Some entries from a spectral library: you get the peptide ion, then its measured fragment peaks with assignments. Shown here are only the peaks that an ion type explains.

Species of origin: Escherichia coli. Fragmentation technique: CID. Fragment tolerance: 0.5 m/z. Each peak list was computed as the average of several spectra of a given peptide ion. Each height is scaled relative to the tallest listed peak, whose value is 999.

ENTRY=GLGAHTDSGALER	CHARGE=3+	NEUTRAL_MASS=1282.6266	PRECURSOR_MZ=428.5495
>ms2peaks
• 557.4 : 999 y11 2+
• 548.4 : 175 y11-H2O 2+
• 329.3 : 25 y9 3+
• 304.2 : 22 y2
• 171.0 : 20 b2
• 158.1 : 21 y1-NH3
• 143.2 : 34 a2
Match confidence: secure, 99%

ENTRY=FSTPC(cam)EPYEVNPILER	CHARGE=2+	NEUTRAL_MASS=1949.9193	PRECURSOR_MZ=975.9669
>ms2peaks
• 1647.7 : 12 b14
• 1616.9 : 23 y13 M+1
• 1615.8 : 23 y13
• 1359.5 : 49 y11 M+1
• 1358.7 : 77 y11
• 1325.5 : 19 b11 M+1
• 1324.4 : 36 b11
• 1307.5 : 13 b11-NH3
• 1306.5 : 12 b11-H2O
• 1230.7 : 245 y10 M+1
• 1229.6 : 451 y10
• 1210.5 : 33 b10
• 1192.4 : 21 b10-H2O
• 1111.4 : 17 b9
• 951.5 : 23 y8-H2O
• 859.1 : 270 y14 2+
• 850.2 : 339 y14-H2O 2+
• 841.5 : 38 y7 M+1
• 840.6 : 82 y7
• 808.6 : 999 y13 2+
• 799.4 : 34 y13-H2O 2+
• 742.5 : 47 y6 M+1
• 741.4 : 161 y6
• 722.2 : 32 b6
• 705.3 : 10 b6-H2O M+1
• 704.3 : 41 b6-H2O
• 628.4 : 29 y5 M+1
• 627.3 : 127 y5
• 417.3 : 22 y3
Match confidence: secure, 99%